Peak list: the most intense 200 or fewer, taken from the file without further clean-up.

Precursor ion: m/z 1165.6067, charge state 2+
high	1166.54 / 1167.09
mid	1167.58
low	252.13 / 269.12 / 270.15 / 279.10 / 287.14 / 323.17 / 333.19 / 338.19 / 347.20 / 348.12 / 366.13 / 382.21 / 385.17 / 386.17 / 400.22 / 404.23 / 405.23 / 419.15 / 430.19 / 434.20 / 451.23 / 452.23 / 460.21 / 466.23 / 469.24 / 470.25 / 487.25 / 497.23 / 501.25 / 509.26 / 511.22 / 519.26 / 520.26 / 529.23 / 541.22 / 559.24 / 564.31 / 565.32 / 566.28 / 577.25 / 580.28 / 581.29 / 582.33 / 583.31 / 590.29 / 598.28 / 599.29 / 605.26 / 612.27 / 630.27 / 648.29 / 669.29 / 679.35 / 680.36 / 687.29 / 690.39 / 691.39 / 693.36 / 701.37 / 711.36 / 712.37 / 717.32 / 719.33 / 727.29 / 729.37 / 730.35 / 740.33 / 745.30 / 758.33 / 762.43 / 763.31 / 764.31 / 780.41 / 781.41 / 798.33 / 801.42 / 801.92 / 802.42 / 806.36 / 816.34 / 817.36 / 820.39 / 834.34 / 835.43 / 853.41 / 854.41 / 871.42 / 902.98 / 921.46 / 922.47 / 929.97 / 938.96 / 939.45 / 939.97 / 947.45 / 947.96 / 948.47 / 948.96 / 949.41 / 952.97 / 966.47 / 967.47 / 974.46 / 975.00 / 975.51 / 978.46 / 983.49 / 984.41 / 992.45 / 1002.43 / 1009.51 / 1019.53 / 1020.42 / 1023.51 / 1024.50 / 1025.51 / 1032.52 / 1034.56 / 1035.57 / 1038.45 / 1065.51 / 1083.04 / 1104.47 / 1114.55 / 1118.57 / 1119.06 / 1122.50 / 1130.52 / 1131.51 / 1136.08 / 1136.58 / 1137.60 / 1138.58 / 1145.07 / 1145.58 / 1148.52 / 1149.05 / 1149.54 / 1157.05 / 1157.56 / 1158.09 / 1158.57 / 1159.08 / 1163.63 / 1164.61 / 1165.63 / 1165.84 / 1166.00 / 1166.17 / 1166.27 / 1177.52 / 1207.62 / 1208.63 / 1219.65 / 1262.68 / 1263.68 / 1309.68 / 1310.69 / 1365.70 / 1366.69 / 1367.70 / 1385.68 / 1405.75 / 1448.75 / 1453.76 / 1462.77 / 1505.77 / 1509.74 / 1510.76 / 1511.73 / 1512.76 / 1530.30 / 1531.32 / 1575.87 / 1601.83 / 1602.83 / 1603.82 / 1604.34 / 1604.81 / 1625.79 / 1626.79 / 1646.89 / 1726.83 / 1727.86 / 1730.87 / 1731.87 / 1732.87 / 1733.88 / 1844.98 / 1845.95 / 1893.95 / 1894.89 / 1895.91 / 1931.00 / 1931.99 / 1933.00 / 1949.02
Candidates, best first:
1) GGATISLEPGGQVELSGSPFVTAR | 0.90
Precursor error: +3.2 ppm
Explained intensity: 3%
Bonds covered: 9 of 23
Neutral mass: 2329.199 Da
Stretches of unproven order: G1-T4, P9-Q12, V13-E14, L15-S18, P19-V21, T22-R24
Annotated peaks: 347.20 -> y3; 690.39 -> y6; 1034.56 -> y10; 1262.68 -> y12; 1601.83 -> y16; 801.42 -> y16^2; 1730.87 -> y17; 1931.00 -> y19; 287.14 -> b4; 400.22 -> b5; 487.25 -> b6; 729.37 -> b8; 269.12 -> b4-H2O; 382.21 -> b5-H2O; 469.24 -> b6-H2O; 582.33 -> b7-H2O; 711.36 -> b8-H2O; 691.39 -> y6 isotope; 712.37 -> b8-H2O isotope; 1035.57 -> y10 isotope

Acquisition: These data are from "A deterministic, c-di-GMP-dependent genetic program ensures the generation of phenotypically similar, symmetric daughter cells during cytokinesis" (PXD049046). The origin of the sample is Myxococcus xanthus. Sample conditions: material: cells; treatment: biotin 100 µM and cephalexin 35 µg/ml; time: 4 h; medium: 1% CTT liquid medium; extract: streptavidin enrichment of biotinylated proteins, on-bead tryptic digest. Proteins were proteolysed with trypsin. Recorded with HCD fragmentation (instrument: Orbitrap Exploris 480).